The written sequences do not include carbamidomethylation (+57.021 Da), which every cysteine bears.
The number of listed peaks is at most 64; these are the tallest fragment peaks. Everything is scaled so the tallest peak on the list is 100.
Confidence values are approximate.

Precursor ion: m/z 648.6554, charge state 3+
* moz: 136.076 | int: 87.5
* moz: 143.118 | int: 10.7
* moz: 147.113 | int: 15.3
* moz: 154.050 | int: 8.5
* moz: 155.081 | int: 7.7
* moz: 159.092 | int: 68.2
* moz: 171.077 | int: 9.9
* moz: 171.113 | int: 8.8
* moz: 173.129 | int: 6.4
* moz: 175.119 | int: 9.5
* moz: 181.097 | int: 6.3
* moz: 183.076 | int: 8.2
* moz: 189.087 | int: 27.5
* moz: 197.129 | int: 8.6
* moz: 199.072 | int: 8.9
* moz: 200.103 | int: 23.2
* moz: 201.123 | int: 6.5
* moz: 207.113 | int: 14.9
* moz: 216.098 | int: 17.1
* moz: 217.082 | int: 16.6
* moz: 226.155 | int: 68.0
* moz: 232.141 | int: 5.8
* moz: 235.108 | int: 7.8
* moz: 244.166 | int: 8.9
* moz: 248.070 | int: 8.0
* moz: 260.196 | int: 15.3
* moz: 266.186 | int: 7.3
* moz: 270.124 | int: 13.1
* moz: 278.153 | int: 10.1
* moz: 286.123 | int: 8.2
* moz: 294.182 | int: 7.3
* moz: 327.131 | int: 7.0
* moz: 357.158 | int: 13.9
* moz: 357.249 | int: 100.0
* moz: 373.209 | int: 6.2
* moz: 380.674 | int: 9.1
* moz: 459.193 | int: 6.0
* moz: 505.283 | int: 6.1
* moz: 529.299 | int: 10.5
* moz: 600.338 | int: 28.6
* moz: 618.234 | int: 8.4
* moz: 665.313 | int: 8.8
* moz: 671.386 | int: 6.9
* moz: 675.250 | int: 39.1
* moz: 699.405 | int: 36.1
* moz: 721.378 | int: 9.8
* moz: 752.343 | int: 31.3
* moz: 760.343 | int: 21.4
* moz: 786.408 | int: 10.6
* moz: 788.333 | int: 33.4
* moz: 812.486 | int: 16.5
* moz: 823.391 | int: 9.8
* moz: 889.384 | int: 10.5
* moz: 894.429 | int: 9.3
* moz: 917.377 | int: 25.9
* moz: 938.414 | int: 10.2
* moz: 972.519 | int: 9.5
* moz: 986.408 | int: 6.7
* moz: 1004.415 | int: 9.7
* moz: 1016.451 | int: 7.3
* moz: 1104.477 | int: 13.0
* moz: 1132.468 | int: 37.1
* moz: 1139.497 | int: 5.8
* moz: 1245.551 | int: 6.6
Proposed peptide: GRDECGIESQIVAGDPKI
Est. probability: 0.99
Other contenders: none found
Chemical formula: C80H134N24O30S
Monoisotopic mass: 1942.9418 Da
Bonds covered: 11 of 17
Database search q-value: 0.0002
Source protein: Cathepsin B-like cysteine proteinase (RRG08_012071, A0AAE1BEY7)
Species: Elysia crispata
Annotation:
* moz: 136.076 | int: 87.5 | label: unassigned
* moz: 143.118 | int: 10.7 | label: unassigned
* moz: 147.113 | int: 15.3 | label: unassigned
* moz: 154.050 | int: 8.5 | label: unassigned
* moz: 155.081 | int: 7.7 | label: unassigned
* moz: 159.092 | int: 68.2 | label: unassigned
* moz: 171.077 | int: 9.9 | label: unassigned
* moz: 171.113 | int: 8.8 | label: unassigned
* moz: 173.129 | int: 6.4 | label: unassigned
* moz: 175.119 | int: 9.5 | label: unassigned
* moz: 181.097 | int: 6.3 | label: unassigned
* moz: 183.076 | int: 8.2 | label: unassigned
* moz: 189.087 | int: 27.5 | label: unassigned
* moz: 197.129 | int: 8.6 | label: unassigned
* moz: 199.072 | int: 8.9 | label: unassigned
* moz: 200.103 | int: 23.2 | label: unassigned
* moz: 201.123 | int: 6.5 | label: unassigned
* moz: 207.113 | int: 14.9 | label: unassigned
* moz: 216.098 | int: 17.1 | label: unassigned
* moz: 217.082 | int: 16.6 | label: unassigned
* moz: 226.155 | int: 68.0 | label: unassigned
* moz: 232.141 | int: 5.8 | label: unassigned
* moz: 235.108 | int: 7.8 | label: unassigned
* moz: 244.166 | int: 8.9 | label: unassigned
* moz: 248.070 | int: 8.0 | label: unassigned
* moz: 260.196 | int: 15.3 | label: y2
* moz: 266.186 | int: 7.3 | label: unassigned
* moz: 270.124 | int: 13.1 | label: unassigned
* moz: 278.153 | int: 10.1 | label: unassigned
* moz: 286.123 | int: 8.2 | label: unassigned
* moz: 294.182 | int: 7.3 | label: unassigned
* moz: 327.131 | int: 7.0 | label: unassigned
* moz: 357.158 | int: 13.9 | label: unassigned
* moz: 357.249 | int: 100.0 | label: y3
* moz: 373.209 | int: 6.2 | label: unassigned
* moz: 380.674 | int: 9.1 | label: unassigned
* moz: 459.193 | int: 6.0 | label: b8++
* moz: 505.283 | int: 6.1 | label: y10-H2O++
* moz: 529.299 | int: 10.5 | label: y5
* moz: 600.338 | int: 28.6 | label: y6
* moz: 618.234 | int: 8.4 | label: b5
* moz: 665.313 | int: 8.8 | label: unassigned
* moz: 671.386 | int: 6.9 | label: unassigned
* moz: 675.250 | int: 39.1 | label: b6
* moz: 699.405 | int: 36.1 | label: y7
* moz: 721.378 | int: 9.8 | label: unassigned
* moz: 752.343 | int: 31.3 | label: unassigned
* moz: 760.343 | int: 21.4 | label: a7
* moz: 786.408 | int: 10.6 | label: unassigned
* moz: 788.333 | int: 33.4 | label: b7
* moz: 812.486 | int: 16.5 | label: y8
* moz: 823.391 | int: 9.8 | label: unassigned
* moz: 889.384 | int: 10.5 | label: a8
* moz: 894.429 | int: 9.3 | label: unassigned
* moz: 917.377 | int: 25.9 | label: b8
* moz: 938.414 | int: 10.2 | label: unassigned
* moz: 972.519 | int: 9.5 | label: unassigned
* moz: 986.408 | int: 6.7 | label: b9-H2O
* moz: 1004.415 | int: 9.7 | label: b9
* moz: 1016.451 | int: 7.3 | label: unassigned
* moz: 1104.477 | int: 13.0 | label: a10
* moz: 1132.468 | int: 37.1 | label: b10
* moz: 1139.497 | int: 5.8 | label: unassigned
* moz: 1245.551 | int: 6.6 | label: b11

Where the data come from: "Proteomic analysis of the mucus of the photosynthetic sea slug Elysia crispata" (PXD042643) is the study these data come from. Sample species: Elysia crispata. Recorded for this sample: material: mucus; time: adult. Enzymatic digestion was performed using trypsin. The peptide ions were fragmented by HCD; the mass spectrometer was Q Exactive.